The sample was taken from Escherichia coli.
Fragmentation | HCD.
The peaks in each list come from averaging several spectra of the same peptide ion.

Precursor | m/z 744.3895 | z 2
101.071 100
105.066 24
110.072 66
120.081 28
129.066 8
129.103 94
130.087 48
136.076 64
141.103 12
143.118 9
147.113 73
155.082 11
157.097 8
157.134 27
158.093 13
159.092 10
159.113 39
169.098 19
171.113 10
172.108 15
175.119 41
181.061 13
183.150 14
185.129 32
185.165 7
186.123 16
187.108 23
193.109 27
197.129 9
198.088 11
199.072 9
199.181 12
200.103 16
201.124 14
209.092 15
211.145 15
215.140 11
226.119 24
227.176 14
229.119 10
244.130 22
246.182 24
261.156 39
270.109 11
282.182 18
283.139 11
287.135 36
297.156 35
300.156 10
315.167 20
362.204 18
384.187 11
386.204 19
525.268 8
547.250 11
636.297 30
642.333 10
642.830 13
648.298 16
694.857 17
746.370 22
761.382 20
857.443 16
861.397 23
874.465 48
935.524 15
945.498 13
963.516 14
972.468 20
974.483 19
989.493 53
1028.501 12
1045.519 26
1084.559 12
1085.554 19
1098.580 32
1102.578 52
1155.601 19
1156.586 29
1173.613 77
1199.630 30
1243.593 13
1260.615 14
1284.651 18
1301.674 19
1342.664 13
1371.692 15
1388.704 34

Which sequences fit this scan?
VSQALDILTYTNK and a sodium ion in place of a proton (+21.982 Da), position not fixed by the fragments
Posterior probability: 99%
Next best: none in contention

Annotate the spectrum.
147.113  y1
261.156  y2
362.204  y3
525.268  y4
989.493  y8
1102.578  y9
1173.613  y10
1301.674  y11
1388.704  y12
694.857  y12^2+
187.108  b2
315.167  b3
386.204  b4
636.297  b6
963.516  b9
129.103  y1-H2O
130.087  y1-NH3
244.130  y2-NH3
972.468  y8-NH3
1084.559  y9-H2O
1085.554  y9-NH3
1155.601  y10-H2O
1156.586  y10-NH3
1284.651  y11-NH3
642.333  y11-H2O^2+
642.830  y11-NH3^2+
169.098  b2-H2O
297.156  b3-H2O
945.498  b9-H2O
159.113  a2
935.524  a9
157.134  internal AL-CO
172.108  internal QA-CO
185.129  internal AL
197.129  internal LT-H2O
199.181  internal IL-CO
200.103  internal QA
215.140  internal LT
227.176  internal IL
287.135  internal SQA
101.071  Q immonium
136.076  Y immonium

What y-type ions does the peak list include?
y1, y2, y3, y4, y8, y9, y10, y11 and y12.

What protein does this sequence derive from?
Large ribosomal subunit protein uL22 (rplV, P61175), residues 29 to 41.

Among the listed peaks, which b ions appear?
b2, b3, b4, b6 and b9.

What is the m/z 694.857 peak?
That peak, m/z 694.857, is y12^2+: the last 12 residues (SQALDILTYTNK), charge 2+.